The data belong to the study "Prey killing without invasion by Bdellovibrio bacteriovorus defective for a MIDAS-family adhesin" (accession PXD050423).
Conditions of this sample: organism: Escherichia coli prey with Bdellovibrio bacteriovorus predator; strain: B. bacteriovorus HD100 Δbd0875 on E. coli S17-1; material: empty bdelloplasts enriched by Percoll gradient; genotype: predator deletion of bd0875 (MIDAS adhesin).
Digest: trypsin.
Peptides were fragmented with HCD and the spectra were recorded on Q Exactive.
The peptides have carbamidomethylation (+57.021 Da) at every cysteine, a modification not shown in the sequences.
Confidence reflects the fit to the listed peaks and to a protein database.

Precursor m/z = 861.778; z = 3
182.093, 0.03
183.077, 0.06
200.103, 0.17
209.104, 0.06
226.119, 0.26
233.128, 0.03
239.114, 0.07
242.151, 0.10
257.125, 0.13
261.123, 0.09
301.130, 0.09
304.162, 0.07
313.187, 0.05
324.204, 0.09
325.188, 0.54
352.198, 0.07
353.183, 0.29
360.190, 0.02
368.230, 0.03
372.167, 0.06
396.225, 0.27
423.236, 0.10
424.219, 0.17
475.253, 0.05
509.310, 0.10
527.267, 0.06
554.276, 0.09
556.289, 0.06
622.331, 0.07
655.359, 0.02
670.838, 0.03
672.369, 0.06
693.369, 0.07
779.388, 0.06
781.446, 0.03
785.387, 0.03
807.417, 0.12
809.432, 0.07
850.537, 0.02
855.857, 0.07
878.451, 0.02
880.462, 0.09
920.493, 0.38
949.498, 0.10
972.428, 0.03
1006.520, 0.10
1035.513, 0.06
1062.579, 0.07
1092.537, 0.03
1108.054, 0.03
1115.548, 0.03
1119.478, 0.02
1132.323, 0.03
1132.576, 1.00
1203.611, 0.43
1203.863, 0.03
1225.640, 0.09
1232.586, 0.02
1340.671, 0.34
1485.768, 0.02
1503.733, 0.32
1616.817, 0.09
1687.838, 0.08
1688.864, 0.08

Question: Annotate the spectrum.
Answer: b2-H2O at 182.093, b2-NH3 at 183.077, b2 at 200.103, internal HA at 209.104, internal PQ at 226.119, b3-H2O at 239.114, internal AGI at 242.151, b3 at 257.125, internal YH at 301.130, internal AGIA at 313.187, internal PQV at 325.188, b4-H2O at 352.198, b4-NH3 at 353.183, internal YHA at 372.167, internal PQVA at 396.225, b5-H2O at 423.236, b5-NH3 at 424.219, internal PQVAI at 509.310, b6-H2O at 554.276, y6 at 622.331, y13++ at 670.838, internal PQVAIY at 672.369, y7 at 693.369, b8-H2O at 779.388, y8 at 807.417, b9-H2O at 878.451, y9 at 920.493, b10-H2O at 949.498, y19++ at 1006.520, y10 at 1035.513, b11-H2O at 1062.579, y11-NH3 at 1115.548, y11 at 1132.576, y12 at 1203.611, b12-H2O at 1225.640, y13 at 1340.671, y14 at 1503.733, y15 at 1616.817

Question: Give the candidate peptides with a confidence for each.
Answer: QAGIAMPQVAIYHAPDINAFATGAR
Match confidence: 0.99

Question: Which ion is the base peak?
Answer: Ion y11 is the peak at m/z 1132.576: the last 11 residues (PDINAFATGAR), charge 1+.

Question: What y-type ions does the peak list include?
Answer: y6, y7, y8, y9, y10, y11, y12, y13, y14, y15 and y19.

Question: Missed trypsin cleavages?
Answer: There are none.

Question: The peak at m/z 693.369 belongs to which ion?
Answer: The peak at m/z 693.369 is assigned to y7, which represents the last 7 residues (AFATGAR), charge 1+.